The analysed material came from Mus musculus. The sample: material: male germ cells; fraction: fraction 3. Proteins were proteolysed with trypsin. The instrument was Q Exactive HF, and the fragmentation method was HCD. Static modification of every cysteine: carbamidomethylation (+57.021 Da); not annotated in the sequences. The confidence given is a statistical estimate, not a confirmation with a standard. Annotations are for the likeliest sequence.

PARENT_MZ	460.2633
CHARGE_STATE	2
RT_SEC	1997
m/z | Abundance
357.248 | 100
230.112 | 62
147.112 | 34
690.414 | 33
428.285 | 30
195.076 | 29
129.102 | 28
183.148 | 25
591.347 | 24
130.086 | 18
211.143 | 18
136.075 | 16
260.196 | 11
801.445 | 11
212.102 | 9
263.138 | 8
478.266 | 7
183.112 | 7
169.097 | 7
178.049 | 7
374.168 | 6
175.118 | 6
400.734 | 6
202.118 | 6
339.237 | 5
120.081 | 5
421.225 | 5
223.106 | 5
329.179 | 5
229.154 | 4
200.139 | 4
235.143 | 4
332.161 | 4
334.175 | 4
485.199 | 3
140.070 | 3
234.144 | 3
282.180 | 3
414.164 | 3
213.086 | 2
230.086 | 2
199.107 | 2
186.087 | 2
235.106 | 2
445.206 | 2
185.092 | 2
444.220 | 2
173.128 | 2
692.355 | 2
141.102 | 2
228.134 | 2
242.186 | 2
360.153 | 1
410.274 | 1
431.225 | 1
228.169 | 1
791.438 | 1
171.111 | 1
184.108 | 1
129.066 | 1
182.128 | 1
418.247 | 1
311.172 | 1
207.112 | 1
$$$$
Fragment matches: 147.112 = y1 +K, 260.196 = y2 +L, 357.248 = y3 +P, 428.285 = y4 +A, 591.347 = y5 +Y, 690.414 = y6 +V, 230.112 = b2 +TQ, 329.179 = b3 +V, 129.102 = y1-18, 130.086 = y1-17, 242.186 = y2-18, 339.237 = y3-18, 410.274 = y4-18, 801.445 = y7-17, 212.102 = b2-18, 213.086 = b2-17, 311.172 = b3-18, 202.118 = a2, 141.102 = int. AP-28, 169.097 = int. AP, 183.148 = int. PL-28, 200.139 = int. QV-28, 207.112 = int. YA-28, 211.143 = int. PL, 228.134 = int. QV, 235.106 = int. YA, 235.143 = int. VY-28, 263.138 = int. VY, 282.180 = int. APL, 332.161 = int. YAP, 334.175 = int. VYA, 431.225 = int. VYAP, 136.075 = immonium Y
Putative IDs:
1) TQVYAPLK (confident)
Monoisotopic mass: 918.5175 Da; Mass error: -5.9 ppm; Matched intensity: 80%; Bonds covered: 6 of 7; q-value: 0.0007; From protein: Kinetochore protein NDC80 homolog (Ndc80, Q9D0F1); Protein positions: 455-462; Species: Mus musculus; Observed mass: 918.512 Da